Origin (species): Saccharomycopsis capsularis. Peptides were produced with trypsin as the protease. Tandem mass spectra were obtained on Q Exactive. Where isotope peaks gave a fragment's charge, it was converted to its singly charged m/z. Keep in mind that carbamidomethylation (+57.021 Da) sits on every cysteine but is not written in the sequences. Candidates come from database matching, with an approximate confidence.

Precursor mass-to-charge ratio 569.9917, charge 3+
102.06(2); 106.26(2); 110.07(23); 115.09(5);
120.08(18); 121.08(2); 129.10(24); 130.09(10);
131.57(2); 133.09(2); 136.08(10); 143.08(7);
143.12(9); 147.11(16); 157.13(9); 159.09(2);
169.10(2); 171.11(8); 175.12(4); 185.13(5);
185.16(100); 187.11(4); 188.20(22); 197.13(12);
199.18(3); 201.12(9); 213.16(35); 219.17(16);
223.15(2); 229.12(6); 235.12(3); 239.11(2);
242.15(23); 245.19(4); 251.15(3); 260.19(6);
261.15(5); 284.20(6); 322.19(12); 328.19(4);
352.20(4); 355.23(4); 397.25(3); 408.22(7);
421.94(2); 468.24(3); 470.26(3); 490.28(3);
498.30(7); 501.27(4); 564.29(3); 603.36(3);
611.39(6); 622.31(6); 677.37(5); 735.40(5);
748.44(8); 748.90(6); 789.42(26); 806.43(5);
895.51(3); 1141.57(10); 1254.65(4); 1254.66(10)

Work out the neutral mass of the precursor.
1706.953 Da, i.e. (m/z − 1.00728) × 3.

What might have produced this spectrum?
#1 IAHPAIADIALDVFNK, probability 0.90

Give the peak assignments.
ion	m/z
imm. H	110.07
imm. F	120.08
y1-18	129.10
y1-17	130.09
y1	147.11
a2	157.13
b2	185.13
y2	261.15
b3	322.19
internal-LDV	328.19
y3	408.22
internal-PAIAD	468.24
b5	490.28
b6	603.36
y5	622.31
y6	735.40
b8	789.42
y7	806.43